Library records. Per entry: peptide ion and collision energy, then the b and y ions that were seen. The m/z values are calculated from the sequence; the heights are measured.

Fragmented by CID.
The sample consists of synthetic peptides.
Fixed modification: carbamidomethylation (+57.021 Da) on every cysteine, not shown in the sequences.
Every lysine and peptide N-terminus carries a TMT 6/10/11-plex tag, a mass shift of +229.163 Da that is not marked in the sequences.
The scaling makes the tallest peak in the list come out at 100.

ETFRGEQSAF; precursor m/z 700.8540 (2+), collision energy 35
(237.123, 2) y2
(324.155, 1) y3
(359.213, 17) b1
(410.729, 8) b5++
(452.214, 3) y4
(460.260, 9) b2
(475.251, 46) b6++
(521.751, 2) y9++
(539.280, 23) b7++
(581.257, 2) y5
(582.796, 65) b8++
(607.329, 15) b3
(618.315, 100) b9++
(763.430, 10) b4
(794.379, 6) y7
(820.451, 2) b5
(941.448, 10) y8
(949.494, 9) b6
(1042.495, 33) y9
(1077.553, 6) b7
(1164.585, 3) b8
(1235.622, 4) b9

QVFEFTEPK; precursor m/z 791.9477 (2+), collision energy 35
(358.229, 23) b1
(376.276, 9) y1
(457.297, 18) b2
(473.328, 100) y2
(602.371, 5) y3
(604.366, 17) b3
(703.419, 16) y4
(733.408, 37) b4
(850.487, 25) y5
(880.477, 16) b5
(979.530, 13) y6
(981.524, 16) b6
(1110.567, 66) b7
(1126.598, 28) y7
(1207.620, 2) b8
(1225.667, 18) y8

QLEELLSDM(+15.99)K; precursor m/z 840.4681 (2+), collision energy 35
(358.229, 13) b1
(376.276, 24) y1
(471.313, 26) b2
(523.311, 62) y2
(600.355, 62) b3
(605.315, 4) y8++
(638.338, 5) y3
(725.370, 36) y4
(729.398, 41) b4
(842.482, 9) b5
(951.538, 26) y6
(955.566, 49) b6
(1042.598, 15) b7
(1080.581, 48) y7
(1157.625, 100) b8
(1209.623, 22) y8
(1304.661, 10) b9
(1322.708, 17) y9

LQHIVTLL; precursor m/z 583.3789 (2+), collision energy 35
(245.186, 4) y2
(346.234, 6) y3
(361.232, 28) b4++
(410.766, 45) b5++
(445.302, 6) y4
(461.290, 100) b6++
(471.313, 4) b2
(517.832, 53) b7++
(608.372, 11) b3
(721.456, 23) b4
(820.524, 38) b5
(921.572, 4) b6

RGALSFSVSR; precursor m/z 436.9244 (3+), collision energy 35
(131.579, 3) y2++
(175.119, 49) y1
(193.639, 5) b1++
(222.150, 6) b2++
(257.669, 7) b3++
(262.151, 17) y2
(298.164, 10) y5++
(314.211, 15) b4++
(341.680, 3) y6++
(357.727, 27) b5++
(361.219, 22) y3
(386.271, 5) b1
(398.222, 4) y7++
(443.293, 7) b2
(448.251, 85) y4
(462.251, 4) y9++
(474.777, 61) b7++
(514.330, 7) b3
(524.311, 64) b8++
(567.827, 100) b9++
(595.320, 51) y5
(627.414, 9) b4
(682.352, 33) y6
(714.446, 3) b5
(795.436, 5) y7
(861.514, 2) b6
(866.473, 2) y8
(923.495, 4) y9
(948.546, 5) b7

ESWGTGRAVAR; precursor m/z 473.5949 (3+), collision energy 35
(173.116, 1) y3++
(175.119, 24) y1
(246.156, 7) y2
(286.685, 2) y5++
(315.196, 5) y6++
(345.224, 15) y3
(359.213, 17) b1
(365.720, 4) y7++
(394.230, 5) y8++
(416.262, 43) y4
(446.245, 19) b2
(487.270, 5) y9++
(502.262, 25) b7++
(530.786, 61) y10++
(537.780, 16) b8++
(572.363, 13) y5
(587.314, 35) b9++
(622.833, 87) b10++
(629.384, 3) y6
(632.324, 100) b3
(689.346, 20) b4
(730.432, 1) y7
(790.393, 6) b5
(847.415, 2) b6

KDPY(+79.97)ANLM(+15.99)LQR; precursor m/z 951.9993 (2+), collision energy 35
(587.428, 10) b1
(676.381, 2) y5
(702.455, 100) b2
(861.461, 2) y7
(864.943, 3) b10++
(1104.491, 3) y8
(1201.544, 61) y9
(1227.618, 1) b6
(1316.570, 6) y10
(1340.702, 2) b7
(1728.880, 2) b10

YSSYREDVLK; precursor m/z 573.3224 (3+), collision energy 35
(376.276, 30) y1
(393.234, 7) b1
(443.735, 13) b5++
(480.266, 3) b2
(489.360, 35) y2
(494.803, 5) y6++
(508.256, 13) b6++
(565.769, 100) b7++
(567.298, 20) b3
(588.428, 58) y3
(615.304, 11) b8++
(619.851, 5) y8++
(663.367, 17) y9++
(671.846, 11) b9++
(703.455, 11) y4
(730.361, 10) b4
(832.498, 8) y5
(988.599, 24) y6
(1130.532, 2) b7

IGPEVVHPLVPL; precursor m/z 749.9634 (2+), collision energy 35
(481.287, 5) b7++
(529.813, 1) b8++
(538.360, 2) y5
(586.355, 14) b9++
(635.890, 100) b10++
(675.419, 1) y6
(824.508, 4) b6
(961.567, 9) b7
(1270.772, 2) b10